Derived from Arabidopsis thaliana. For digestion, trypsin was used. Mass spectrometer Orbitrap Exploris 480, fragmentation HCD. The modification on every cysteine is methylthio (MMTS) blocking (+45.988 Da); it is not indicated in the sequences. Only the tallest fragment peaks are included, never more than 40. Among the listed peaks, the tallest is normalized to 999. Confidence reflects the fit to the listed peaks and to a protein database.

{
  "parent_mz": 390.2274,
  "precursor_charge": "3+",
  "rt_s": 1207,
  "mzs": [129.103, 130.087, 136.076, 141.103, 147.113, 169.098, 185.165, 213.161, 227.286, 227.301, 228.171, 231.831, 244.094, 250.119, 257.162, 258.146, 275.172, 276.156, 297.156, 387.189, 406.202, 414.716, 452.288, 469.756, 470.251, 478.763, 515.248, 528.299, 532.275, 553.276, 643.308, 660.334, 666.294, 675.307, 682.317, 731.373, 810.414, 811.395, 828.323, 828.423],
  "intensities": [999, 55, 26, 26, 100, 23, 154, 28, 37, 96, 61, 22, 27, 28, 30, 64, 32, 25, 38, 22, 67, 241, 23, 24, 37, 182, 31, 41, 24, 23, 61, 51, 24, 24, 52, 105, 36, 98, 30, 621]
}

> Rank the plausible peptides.
IVKPAQQQEK
Match confidence: 0.99
Not ruled out: nothing close

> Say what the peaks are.
y1-H2O (129.103) | y7 (828.423) | y7 2+ (414.716) | y8 2+ (478.763) | a2 (185.165) | y6 (731.373) | y1 (147.113) | y7-NH3 (811.395) | y7-NH3 2+ (406.202) | y2-H2O (258.146) | internal VK (228.171) | y5-NH3 (643.308) | y1-NH3 (130.087) | internal PAQQQE (682.317) | y5 (660.334) | y9 2+ (528.299) | internal PAQ (297.156) | y8-NH3 2+ (470.251) | y7-H2O (810.414) | y4-NH3 (515.248) | b2 (213.161) | internal PA-CO (141.103) | y2 (276.156) | y8-H2O 2+ (469.756) | y4 (532.275) | internal PA (169.098) | internal PAQQQ (553.276) | y3-NH3 (387.189)

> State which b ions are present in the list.
b2.

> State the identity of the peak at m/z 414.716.
The signal at m/z 414.716 is annotated y7 2+: the last 7 residues (PAQQQEK), charge 2+.

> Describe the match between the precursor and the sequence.
The expected m/z is 390.2277, making the error -0.7 ppm.